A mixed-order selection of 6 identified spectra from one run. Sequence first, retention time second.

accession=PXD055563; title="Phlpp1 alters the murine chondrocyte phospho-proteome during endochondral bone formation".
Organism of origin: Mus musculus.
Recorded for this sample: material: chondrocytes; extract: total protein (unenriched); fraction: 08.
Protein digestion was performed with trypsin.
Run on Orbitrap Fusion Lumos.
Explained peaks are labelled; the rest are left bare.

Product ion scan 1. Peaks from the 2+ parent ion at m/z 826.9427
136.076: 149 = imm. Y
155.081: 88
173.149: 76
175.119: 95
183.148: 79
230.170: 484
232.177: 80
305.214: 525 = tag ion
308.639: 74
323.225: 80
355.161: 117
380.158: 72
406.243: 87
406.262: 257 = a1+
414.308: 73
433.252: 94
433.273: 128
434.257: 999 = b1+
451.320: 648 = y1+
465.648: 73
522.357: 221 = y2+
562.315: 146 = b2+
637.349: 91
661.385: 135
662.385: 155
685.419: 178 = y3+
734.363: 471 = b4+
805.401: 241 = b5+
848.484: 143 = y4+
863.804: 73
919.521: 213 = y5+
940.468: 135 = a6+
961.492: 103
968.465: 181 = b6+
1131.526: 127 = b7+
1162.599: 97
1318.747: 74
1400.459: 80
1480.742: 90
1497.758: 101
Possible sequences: {"(tmtpro)-EQGN(deam)AYYAK(tmtpro)": "98%"}
tR = 51.1 min

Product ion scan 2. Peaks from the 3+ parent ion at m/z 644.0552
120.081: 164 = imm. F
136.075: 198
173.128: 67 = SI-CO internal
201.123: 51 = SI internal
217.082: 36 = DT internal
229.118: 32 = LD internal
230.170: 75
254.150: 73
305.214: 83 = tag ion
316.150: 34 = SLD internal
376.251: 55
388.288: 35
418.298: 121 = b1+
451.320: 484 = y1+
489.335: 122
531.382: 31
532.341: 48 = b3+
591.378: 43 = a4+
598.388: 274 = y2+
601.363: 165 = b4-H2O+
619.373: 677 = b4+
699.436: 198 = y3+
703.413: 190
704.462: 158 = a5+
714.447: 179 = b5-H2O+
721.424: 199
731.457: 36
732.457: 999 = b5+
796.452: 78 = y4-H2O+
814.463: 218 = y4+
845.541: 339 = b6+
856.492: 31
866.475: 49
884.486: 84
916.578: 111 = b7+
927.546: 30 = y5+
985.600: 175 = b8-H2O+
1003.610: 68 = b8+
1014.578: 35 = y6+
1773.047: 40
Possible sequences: {"(tmtpro)-IGGSILASLDTFK(tmtpro)": "99%"}
tR = 120.5 min

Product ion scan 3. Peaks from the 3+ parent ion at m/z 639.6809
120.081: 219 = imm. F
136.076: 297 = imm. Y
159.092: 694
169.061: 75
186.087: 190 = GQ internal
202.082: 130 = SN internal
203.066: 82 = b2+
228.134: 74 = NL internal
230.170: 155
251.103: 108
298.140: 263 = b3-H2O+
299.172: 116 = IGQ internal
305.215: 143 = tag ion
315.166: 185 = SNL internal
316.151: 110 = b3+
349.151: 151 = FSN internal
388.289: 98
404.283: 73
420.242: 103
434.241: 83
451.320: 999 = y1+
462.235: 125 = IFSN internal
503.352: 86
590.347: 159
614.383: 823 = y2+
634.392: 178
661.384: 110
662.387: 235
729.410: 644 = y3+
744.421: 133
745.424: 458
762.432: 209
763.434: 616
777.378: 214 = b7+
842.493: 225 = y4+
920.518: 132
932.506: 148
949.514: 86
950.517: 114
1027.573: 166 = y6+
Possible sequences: {"DSIFSNLIGQLDYK(tmtpro)": "99%"}
tR = 121.9 min

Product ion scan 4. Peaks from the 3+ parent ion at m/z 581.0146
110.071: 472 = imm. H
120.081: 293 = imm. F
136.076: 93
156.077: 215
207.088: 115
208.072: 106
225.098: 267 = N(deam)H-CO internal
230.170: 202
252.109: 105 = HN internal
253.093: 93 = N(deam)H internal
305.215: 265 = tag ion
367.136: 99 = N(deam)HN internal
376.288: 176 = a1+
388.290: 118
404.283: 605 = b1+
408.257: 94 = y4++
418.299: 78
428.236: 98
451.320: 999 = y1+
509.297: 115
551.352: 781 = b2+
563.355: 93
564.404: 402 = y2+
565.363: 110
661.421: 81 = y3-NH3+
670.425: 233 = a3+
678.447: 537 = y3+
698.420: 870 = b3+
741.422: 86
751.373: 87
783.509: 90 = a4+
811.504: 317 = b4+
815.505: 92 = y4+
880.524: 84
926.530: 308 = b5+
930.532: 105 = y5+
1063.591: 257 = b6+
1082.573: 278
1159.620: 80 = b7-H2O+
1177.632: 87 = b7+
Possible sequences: {"(tmtpro)-VFFIN(deam)HNIK(tmtpro)": "99%"}
tR = 92.2 min

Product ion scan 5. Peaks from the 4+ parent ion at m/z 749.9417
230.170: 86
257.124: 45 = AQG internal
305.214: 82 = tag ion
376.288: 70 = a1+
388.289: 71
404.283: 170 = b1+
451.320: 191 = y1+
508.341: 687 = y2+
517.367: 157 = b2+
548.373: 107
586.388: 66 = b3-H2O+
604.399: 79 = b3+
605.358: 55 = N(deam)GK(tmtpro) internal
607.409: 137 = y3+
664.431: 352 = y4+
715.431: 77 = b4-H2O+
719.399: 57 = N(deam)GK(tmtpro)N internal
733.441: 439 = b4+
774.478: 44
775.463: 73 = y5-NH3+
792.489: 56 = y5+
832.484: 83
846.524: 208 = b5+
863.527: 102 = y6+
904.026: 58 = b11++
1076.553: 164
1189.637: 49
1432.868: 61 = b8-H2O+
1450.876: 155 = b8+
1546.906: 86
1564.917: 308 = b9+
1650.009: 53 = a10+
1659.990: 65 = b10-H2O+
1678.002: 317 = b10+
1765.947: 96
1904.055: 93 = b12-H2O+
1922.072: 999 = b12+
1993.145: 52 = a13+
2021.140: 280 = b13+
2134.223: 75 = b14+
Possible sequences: {"(tmtpro)-VISELN(deam)GK(tmtpro)NIEDVIAQGVGK(tmtpro)": "85%", "(tmtpro)-VISELNGK(tmtpro)N(deam)IEDVIAQGVGK(tmtpro)": "10%"}
tR = 111.9 min

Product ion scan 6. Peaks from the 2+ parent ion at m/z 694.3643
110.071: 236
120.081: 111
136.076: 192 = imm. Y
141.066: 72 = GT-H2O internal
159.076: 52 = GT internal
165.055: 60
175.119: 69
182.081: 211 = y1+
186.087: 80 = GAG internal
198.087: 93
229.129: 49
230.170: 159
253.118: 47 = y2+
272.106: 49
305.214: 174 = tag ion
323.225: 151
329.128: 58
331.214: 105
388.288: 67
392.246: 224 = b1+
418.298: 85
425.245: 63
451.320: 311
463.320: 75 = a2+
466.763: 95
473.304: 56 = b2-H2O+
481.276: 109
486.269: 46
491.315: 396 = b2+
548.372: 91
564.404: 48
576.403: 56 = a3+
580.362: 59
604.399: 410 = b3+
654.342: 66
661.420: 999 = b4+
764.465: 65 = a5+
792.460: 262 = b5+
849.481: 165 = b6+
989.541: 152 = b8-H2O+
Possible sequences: {"(tmtpro)-SVIGMGTGAGAY": "99%"}
tR = 84.1 min